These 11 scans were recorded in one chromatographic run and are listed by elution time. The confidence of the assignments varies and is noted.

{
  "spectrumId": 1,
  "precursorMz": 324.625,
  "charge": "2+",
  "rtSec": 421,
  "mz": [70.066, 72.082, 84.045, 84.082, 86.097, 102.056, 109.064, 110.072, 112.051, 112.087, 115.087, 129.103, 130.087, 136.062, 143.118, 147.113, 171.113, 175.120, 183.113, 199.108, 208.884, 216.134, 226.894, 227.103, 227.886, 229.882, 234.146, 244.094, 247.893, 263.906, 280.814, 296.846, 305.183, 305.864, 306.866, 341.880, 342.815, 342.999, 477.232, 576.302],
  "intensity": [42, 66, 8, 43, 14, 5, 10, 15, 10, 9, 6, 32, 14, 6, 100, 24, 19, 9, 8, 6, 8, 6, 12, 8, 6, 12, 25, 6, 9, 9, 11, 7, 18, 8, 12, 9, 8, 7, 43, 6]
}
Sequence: no confident match
Neutral mass: 647.235 Da

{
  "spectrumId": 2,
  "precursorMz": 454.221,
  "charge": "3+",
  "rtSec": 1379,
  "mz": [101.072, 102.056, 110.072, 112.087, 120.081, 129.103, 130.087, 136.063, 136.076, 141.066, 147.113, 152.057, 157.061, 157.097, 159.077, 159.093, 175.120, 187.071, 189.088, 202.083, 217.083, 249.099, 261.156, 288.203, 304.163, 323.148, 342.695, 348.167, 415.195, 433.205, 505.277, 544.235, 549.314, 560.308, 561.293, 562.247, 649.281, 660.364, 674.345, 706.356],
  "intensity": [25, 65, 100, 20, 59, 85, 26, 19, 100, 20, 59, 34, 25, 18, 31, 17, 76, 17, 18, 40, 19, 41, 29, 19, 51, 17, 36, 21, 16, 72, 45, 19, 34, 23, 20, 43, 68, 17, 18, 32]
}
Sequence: IIHGAGYSEEER
Assignment confidence: secure, 98%
Share of listed intensity explained: 46% | Neutral mass: 1359.641 Da
Peaks accounted for: [(175.120, "y1"), (304.163, "y2"), (433.205, "y3"), (562.247, "y4"), (649.281, "y5"), (549.314, "b6"), (415.195, "y3-H2O"), (544.235, "y4-H2O"), (323.148, "internal-HGAG"), (102.056, "imm(E)"), (110.072, "imm(H)"), (112.087, "imm(R-NH3)"), (136.076, "imm(Y)")]

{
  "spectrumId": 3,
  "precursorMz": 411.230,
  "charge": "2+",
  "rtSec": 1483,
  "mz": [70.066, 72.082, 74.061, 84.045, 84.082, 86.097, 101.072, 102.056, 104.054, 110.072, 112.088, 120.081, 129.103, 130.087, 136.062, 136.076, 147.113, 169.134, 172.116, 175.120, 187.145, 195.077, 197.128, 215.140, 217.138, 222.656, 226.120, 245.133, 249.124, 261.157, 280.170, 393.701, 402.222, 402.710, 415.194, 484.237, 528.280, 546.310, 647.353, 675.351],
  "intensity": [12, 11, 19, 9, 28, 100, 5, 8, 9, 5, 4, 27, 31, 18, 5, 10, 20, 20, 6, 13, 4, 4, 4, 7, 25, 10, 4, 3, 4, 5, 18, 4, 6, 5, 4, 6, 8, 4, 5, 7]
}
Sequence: unidentified
Neutral mass: 820.445 Da

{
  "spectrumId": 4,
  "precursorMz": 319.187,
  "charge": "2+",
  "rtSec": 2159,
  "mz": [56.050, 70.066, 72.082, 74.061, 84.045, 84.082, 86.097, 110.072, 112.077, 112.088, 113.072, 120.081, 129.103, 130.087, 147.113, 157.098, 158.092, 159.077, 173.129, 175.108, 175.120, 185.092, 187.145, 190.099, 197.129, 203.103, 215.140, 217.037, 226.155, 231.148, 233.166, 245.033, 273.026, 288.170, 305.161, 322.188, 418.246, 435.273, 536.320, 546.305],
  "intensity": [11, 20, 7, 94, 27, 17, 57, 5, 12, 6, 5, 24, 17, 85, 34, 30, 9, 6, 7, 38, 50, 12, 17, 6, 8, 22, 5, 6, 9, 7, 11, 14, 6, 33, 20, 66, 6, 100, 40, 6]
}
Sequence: unidentified
Neutral mass: 636.359 Da

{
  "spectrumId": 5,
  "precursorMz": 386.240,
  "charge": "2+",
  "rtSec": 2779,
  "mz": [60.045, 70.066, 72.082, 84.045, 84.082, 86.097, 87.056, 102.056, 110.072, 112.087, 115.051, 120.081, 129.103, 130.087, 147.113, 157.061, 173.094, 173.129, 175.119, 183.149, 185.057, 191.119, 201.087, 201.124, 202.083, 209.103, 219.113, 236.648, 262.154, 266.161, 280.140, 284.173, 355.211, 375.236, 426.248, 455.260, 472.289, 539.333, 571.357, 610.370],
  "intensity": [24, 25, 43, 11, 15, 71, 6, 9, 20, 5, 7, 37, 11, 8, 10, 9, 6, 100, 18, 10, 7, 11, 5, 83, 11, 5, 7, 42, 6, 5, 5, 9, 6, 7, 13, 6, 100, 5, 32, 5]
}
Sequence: SIVPISR
Assignment confidence: favoured, 75%
Lower-ranked matches: SIVPSLR [outside chance, 5%]
The evidence is split between these peptides.
Neutral mass: 770.465 Da
Peaks accounted for for the leading candidate: [(175.119, "y1"), (262.154, "y2"), (375.236, "y3"), (472.289, "y4"), (236.648, "y4²⁺"), (571.357, "y5"), (201.124, "b2"), (455.260, "y4-NH3"), (60.045, "a1"), (173.129, "a2"), (70.066, "imm(P)"), (72.082, "imm(V)"), (86.097, "imm(L/I)"), (112.087, "imm(R-NH3)")]
Probable second peptide in the scan: SNFAEALAAHK/3 at m/z 386.87, with y1 147.113, b2 202.083, y2 284.173, y3 355.211, y4 426.248, y5 539.333, y6 610.370

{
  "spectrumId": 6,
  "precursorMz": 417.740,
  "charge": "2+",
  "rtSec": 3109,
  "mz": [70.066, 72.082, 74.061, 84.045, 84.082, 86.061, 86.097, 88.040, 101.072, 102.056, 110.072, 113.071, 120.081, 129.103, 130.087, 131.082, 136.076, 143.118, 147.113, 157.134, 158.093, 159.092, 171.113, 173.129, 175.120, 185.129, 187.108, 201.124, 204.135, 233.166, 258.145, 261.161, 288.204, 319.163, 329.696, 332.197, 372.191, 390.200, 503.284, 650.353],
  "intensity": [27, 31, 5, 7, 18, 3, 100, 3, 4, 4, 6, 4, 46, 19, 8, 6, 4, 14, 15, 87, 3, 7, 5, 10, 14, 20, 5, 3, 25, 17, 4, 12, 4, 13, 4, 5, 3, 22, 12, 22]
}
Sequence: AIFLADGK
Assignment confidence: probable, 95%
Share of listed intensity explained: 73% | Neutral mass: 833.465 Da
Peaks accounted for: [(147.113, "y1"), (204.135, "y2"), (319.163, "y3"), (390.200, "y4"), (503.284, "y5"), (650.353, "y6"), (185.129, "b2"), (332.197, "b3"), (129.103, "y1-H2O"), (130.087, "y1-NH3"), (187.108, "y2-NH3"), (372.191, "y4-H2O"), (157.134, "a2"), (233.166, "internal-IF-CO"), (261.161, "internal-IF"), (84.082, "imm(K-NH3)"), (86.097, "imm(L/I)"), (88.040, "imm(D)"), (120.081, "imm(F)")]

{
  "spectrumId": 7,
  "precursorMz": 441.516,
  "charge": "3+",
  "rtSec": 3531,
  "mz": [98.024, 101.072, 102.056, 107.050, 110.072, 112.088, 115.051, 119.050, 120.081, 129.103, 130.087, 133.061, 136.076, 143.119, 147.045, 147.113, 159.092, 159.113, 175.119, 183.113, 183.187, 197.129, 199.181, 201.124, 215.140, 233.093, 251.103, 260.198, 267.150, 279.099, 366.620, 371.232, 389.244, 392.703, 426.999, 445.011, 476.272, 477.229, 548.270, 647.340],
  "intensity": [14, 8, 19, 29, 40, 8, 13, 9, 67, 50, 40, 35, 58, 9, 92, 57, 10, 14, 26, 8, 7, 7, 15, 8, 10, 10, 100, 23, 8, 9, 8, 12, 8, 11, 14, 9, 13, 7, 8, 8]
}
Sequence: no reliable match
Neutral mass: 1321.526 Da

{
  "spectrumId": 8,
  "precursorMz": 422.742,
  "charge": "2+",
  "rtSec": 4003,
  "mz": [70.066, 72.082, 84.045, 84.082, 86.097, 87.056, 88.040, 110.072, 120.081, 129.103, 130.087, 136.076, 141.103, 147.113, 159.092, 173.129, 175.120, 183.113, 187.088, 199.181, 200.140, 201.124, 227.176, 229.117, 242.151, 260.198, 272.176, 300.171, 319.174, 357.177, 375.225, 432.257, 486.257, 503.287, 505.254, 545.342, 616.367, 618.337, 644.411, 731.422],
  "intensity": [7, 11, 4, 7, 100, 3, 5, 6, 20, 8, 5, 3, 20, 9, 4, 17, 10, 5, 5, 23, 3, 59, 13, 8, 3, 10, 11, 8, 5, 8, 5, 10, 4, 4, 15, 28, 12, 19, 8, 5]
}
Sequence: DLLQDLK
Assignment confidence: probable, 90%
Share of listed intensity explained: 58% | Neutral mass: 843.469 Da
Peaks accounted for: [(147.113, "y1"), (260.198, "y2"), (375.225, "y3"), (503.287, "y4"), (616.367, "y5"), (229.117, "b2"), (129.103, "y1-H2O"), (130.087, "y1-NH3"), (486.257, "y4-NH3"), (300.171, "y5-NH3²⁺"), (88.040, "a1"), (201.124, "a2"), (199.181, "internal-LL-CO"), (227.176, "internal-LL"), (242.151, "internal-LQ"), (357.177, "internal-LQD"), (84.045, "imm(Q-NH3)"), (84.082, "imm(K-NH3)"), (86.097, "imm(L/I)")]

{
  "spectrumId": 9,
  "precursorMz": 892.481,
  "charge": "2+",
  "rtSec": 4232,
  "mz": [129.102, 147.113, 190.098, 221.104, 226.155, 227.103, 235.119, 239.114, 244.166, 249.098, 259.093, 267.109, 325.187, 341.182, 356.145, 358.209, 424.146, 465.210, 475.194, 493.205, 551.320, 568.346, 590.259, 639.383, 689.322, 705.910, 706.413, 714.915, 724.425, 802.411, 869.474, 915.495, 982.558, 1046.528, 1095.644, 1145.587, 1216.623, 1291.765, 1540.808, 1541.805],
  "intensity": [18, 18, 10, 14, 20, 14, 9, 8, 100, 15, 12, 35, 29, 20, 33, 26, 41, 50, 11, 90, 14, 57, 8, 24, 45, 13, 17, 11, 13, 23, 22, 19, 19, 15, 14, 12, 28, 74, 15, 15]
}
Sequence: unidentified
Neutral mass: 1782.947 Da

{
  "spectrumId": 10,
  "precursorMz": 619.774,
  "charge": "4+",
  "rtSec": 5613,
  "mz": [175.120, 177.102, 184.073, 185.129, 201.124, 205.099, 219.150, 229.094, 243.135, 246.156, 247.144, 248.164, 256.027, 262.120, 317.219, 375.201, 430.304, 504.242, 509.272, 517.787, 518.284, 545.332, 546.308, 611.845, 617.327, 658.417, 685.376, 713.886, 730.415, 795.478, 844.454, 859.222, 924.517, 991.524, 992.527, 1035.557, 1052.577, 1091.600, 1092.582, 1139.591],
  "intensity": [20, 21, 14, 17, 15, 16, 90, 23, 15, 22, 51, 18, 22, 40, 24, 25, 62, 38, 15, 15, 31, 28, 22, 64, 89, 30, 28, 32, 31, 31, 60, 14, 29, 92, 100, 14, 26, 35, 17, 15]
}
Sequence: not identified
Neutral mass: 2475.067 Da
Seems to contain ions of: VFFNILEEAR/2 at m/z 619.33, with y1 175.120, y2 246.156, b2 247.144, y3 375.201, y4 504.242, y5 617.327, y7 844.454, y8 991.524

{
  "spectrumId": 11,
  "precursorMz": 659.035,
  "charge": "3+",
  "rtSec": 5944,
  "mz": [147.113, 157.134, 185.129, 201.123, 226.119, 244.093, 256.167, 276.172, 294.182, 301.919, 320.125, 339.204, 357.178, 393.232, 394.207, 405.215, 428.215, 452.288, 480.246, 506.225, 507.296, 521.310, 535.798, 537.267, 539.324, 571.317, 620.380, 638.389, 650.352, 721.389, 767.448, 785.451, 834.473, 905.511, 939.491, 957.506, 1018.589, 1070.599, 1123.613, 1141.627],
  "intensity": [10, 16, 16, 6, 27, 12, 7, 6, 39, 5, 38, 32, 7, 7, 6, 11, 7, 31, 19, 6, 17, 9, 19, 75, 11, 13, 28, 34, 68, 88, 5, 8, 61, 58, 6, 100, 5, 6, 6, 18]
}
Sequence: no reliable match
Neutral mass: 1974.083 Da

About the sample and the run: The sample derives from Homo sapiens. Recorded for this sample: time: 7 h; method: label-free. The protease here was trypsin. Precursors were fragmented using HCD.